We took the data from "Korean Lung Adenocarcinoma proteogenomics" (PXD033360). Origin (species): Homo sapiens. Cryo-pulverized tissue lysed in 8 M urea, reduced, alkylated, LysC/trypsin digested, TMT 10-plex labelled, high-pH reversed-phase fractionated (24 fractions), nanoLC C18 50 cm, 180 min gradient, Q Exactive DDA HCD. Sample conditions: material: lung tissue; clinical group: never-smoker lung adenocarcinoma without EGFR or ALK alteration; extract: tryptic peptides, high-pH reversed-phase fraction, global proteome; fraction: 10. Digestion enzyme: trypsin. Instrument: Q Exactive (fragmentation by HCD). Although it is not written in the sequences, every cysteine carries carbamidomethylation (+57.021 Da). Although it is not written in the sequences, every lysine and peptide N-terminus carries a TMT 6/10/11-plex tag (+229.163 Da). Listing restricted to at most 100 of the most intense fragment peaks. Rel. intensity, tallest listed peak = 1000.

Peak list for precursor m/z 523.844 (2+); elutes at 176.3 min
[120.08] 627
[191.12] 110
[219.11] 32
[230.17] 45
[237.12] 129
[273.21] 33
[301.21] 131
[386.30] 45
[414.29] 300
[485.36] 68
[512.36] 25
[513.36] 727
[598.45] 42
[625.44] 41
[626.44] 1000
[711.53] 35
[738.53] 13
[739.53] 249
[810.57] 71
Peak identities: y2 +FA at 237.12; b1 +A at 301.21; b2 +L at 414.29; b3 +V at 513.36; b4 +L at 626.44; b5 +I at 739.53; b6 +A at 810.57; y2-H2O at 219.11; a1 at 273.21; a2 at 386.30; a3 at 485.36; a4 at 598.45; a5 at 711.53; immonium F at 120.08; cleaved tag at 230.17
Sequence: ALVLIAFA
Estimated confidence: 99%
Calculated monoisotopic mass: 1045.6739 Da
Bond coverage: 6 of 7
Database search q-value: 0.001
From protein: Albumin (ALB, P02768)
Species: Homo sapiens
Cleavage: one end was not made by the enzyme